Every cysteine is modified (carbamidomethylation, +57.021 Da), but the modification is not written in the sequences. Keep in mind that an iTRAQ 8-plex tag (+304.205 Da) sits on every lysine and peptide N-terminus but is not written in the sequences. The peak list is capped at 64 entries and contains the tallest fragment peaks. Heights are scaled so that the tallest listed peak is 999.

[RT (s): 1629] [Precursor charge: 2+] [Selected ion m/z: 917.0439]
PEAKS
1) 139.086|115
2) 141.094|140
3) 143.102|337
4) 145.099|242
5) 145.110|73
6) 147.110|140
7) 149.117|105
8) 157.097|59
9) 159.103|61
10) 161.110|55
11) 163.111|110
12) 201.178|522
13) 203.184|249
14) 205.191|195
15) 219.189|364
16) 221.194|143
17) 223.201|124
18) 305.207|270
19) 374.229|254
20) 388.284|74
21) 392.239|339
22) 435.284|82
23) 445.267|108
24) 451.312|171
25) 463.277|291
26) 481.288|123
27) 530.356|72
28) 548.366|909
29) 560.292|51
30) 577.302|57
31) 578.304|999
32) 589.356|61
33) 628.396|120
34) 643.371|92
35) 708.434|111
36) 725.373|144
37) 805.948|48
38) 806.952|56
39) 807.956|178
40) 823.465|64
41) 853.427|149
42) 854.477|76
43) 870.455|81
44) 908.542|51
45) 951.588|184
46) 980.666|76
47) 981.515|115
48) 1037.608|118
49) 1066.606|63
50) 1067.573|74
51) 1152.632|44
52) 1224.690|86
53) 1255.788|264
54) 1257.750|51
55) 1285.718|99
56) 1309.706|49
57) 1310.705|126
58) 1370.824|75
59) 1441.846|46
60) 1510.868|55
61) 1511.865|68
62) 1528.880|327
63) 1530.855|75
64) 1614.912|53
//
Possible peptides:
#1 SAN[Deamidated]FQKPK (prob. 0.99)
Mods: deamidation on N3; Molecular formula: C62[13C]21H137N20[15N]3O22; Cleavages seen: 7 of 7; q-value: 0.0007; Measured neutral mass: 1832.073 Da
Matched peaks: b3 at 578.304, y2 at 548.366, b1 at 392.239, b2 at 463.277, intact tag at 305.207, y5 at 1255.788, y1 at 451.312, b5 at 853.427, b4 at 725.373, y5++ at 628.396, b2-H2O at 445.267, b6 at 1285.718, b6++ at 643.371, a2 at 435.284, y3 at 980.666, y6 at 1370.824, y2-H2O at 530.356, b3-H2O at 560.292, precursor-NH3++ at 908.542, y7 at 1441.846

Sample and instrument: This sample is of Sus scrofa domesticus origin. Proteolysis was carried out with trypsin. These are HCD spectra acquired on Orbitrap Fusion.